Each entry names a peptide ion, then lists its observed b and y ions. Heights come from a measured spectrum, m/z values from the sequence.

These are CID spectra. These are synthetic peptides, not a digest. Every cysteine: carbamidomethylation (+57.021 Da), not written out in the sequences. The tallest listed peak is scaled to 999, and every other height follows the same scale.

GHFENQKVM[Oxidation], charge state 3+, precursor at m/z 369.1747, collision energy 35
166.053	459	y(1)
195.088	30	b(2)
197.112	14	y(3) 2+
236.103	31	b(4) 2+
261.141	245	y(4) 2+
265.122	360	y(2)
293.124	241	b(5) 2+
318.163	110	y(5) 2+
342.156	411	b(3)
393.217	999	y(3)
421.201	205	b(7) 2+
456.218	175	y(7) 2+
470.735	835	b(8) 2+
471.199	835	b(4)
521.275	266	y(4)
524.748	50	y(8) 2+
585.242	129	b(5)
635.318	8	y(5)
713.300	38	b(6)
841.395	2	b(7)

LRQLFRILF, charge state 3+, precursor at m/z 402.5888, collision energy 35
166.086	182	y(1)
199.629	8	b(3) 2+
256.171	16	b(4) 2+
270.192	13	b(2)
279.170	42	y(2)
329.705	37	b(5) 2+
348.216	34	y(5) 2+
392.254	24	y(3)
398.251	2	b(3)
407.756	2	b(6) 2+
464.298	188	b(7) 2+
511.335	22	b(4)
520.840	999	b(8) 2+
546.837	6	y(8) 2+
548.355	51	y(4)
658.404	5	b(5)
695.424	29	y(5)
808.508	1	y(6)

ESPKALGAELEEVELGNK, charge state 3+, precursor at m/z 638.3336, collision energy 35
216.134	6	y(4) 2+
217.082	51	b(2)
257.137	5	b(5) 2+
261.156	226	y(2)
313.679	50	b(6) 2+
314.135	14	b(3)
318.177	484	y(3)
330.190	21	y(6) 2+
342.190	17	b(7) 2+
377.708	18	b(8) 2+
394.711	45	y(7) 2+
431.261	495	y(4)
442.230	124	b(4)
459.232	88	y(8) 2+
498.772	218	b(10) 2+
513.267	30	b(5)
515.774	288	y(9) 2+
560.304	727	y(5)
563.293	580	b(11) 2+
580.296	39	y(10) 2+
615.814	57	y(11) 2+
627.814	803	b(12) 2+
644.325	16	y(12) 2+
659.372	553	y(6)
677.348	768	b(13) 2+
683.372	28	b(7)
736.386	208	y(14) 2+
741.870	944	b(14) 2+
754.409	68	b(8)
788.415	573	y(7)
798.412	999	b(15) 2+
800.433	45	y(15) 2+
826.923	843	b(16) 2+
848.959	85	y(16) 2+
883.452	511	b(9)
883.944	511	b(17) 2+
892.475	23	y(17) 2+
917.457	345	y(8)
996.536	108	b(10)
1030.542	64	y(9)
1125.579	15	b(11)
1159.584	7	y(10)
1254.621	10	b(12)
1353.690	4	b(13)
1482.732	1	b(14)